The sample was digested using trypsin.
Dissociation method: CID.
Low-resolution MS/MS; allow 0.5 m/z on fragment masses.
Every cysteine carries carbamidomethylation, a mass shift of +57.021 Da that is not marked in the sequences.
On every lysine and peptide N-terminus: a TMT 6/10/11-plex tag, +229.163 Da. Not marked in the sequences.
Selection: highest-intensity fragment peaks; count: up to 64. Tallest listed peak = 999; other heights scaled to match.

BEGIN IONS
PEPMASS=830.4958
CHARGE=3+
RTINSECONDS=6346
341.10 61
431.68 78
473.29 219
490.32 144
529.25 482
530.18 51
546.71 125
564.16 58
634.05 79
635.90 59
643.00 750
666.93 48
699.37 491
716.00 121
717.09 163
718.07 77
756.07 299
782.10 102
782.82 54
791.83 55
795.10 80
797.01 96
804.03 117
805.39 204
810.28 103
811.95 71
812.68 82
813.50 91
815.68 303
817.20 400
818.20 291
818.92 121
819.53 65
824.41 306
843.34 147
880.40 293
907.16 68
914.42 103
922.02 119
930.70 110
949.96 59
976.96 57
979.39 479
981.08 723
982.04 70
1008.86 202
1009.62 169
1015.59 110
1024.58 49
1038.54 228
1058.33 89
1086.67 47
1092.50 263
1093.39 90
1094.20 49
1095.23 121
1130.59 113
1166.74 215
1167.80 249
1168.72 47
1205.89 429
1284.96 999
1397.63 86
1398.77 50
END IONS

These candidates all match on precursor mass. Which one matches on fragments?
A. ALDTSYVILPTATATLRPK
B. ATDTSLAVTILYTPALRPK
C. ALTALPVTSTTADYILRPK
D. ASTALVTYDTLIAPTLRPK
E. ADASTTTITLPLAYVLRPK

(A)
The b and y ions that match come to 22 for A, 5 for B, 5 for C, 4 for D and 5 for E.

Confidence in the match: very strong, 99%
Peak annotations:
473.29 → y2
490.32 → b7(2+)
529.25 → b3
530.18 → b3 isotope
634.05 → y10-H2O(2+)
643.00 → y10(2+)
699.37 → y11(2+)
756.07 → y12(2+)
805.39 → y13(2+)
843.34 → y5
880.40 → b6
914.42 → y6
930.70 → y15(2+)
979.39 → b7
981.08 → y16(2+)
1008.86 → b17(2+)
1015.59 → y7
1038.54 → y17(2+)
1086.67 → y8
1092.50 → b8
1093.39 → b8 isotope
1095.23 → y18(2+)
1284.96 → y10
1397.63 → y11
1398.77 → y11 isotope